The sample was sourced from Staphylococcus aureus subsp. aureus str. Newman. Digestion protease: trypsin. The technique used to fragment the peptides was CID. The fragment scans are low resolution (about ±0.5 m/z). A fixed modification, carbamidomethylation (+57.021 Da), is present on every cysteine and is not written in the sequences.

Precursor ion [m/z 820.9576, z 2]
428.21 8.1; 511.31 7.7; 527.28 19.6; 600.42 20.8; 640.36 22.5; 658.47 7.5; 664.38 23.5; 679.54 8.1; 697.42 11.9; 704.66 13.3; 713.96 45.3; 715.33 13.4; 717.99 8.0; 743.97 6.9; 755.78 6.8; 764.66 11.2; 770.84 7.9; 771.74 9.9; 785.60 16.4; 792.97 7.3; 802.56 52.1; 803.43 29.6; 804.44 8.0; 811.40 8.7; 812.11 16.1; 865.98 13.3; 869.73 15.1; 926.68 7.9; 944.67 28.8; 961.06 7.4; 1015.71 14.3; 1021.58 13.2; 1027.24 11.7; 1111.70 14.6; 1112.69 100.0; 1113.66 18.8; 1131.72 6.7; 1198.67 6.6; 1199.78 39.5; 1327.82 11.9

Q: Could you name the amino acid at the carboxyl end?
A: Residue: lysine (K).

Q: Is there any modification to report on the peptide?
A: Yes. Reportable: a heavy SILAC label on K16.

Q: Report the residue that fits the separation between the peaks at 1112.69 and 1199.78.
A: Observed difference: 87.09. Matching residue: serine (S). Residue mass: 87.03.

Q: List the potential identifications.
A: ITVGASPAPHAEILEK[+8.0142] (0.99)

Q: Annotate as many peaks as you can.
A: 511.31 (b_6-H2O+), 600.42 (y_11++), 664.38 (y_13++), 679.54 (b_8-H2O+ or b_14++), 697.42 (b_8+), 713.96 (y_14++), 743.97 (b_15++), 764.66 (y_15++), 812.11 (p-H2O++), 926.68 (y_8-H2O+), 944.67 (y_8+), 1015.71 (y_9+), 1112.69 (y_10+), 1131.72 (b_12+), 1199.78 (y_11+), 1327.82 (y_13+)

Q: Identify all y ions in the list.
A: y8, y9, y10, y11, y13, y14 and y15.

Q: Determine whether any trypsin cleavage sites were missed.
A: No.

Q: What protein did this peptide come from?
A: Lipoprotein (NWMN_0782, A0A0H3K6X5), residues 33 to 48.